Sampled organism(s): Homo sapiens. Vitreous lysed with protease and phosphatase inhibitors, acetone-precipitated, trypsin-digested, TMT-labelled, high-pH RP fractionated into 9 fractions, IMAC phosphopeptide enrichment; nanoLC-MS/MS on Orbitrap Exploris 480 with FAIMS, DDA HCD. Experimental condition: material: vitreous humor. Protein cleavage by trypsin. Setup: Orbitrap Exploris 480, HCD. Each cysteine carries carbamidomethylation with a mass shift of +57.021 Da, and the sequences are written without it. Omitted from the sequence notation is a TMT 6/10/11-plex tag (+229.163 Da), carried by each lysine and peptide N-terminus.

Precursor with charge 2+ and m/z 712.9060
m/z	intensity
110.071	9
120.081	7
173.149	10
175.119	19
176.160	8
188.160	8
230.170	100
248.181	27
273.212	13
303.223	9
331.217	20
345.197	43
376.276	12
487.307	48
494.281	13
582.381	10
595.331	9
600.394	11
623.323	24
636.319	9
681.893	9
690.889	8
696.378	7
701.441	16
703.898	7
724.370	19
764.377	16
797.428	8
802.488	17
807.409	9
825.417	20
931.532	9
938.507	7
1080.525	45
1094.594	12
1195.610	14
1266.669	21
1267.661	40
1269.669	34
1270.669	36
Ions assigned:
376.276	y1 +K
487.307	y2 +E(-h2o)
600.394	y3 +L
701.441	y4 +T
802.488	y5 +T
931.532	y6 +E
1094.594	y7 +Y
331.217	b1 +T
494.281	b2 +Y
623.323	b3 +E
724.370	b4 +T
825.417	b5 +T
938.507	b6 +L
582.381	y3-H2O
807.409	b5-H2O
303.223	a1
595.331	a3
696.378	a4
797.428	a5
703.898	p-H2O++
230.170	intact tag
Best match: TYETTLE(-h2o)K
P(correct): 90%
Mods: dehydration on E7; Formula: C59[13C]8H107N11[15N]2O20; Precursor mass error: +0.7 ppm; Cleavages seen: 7 of 7; Precursor neutral mass: 1423.797 Da; Residues whose order the peaks leave open: none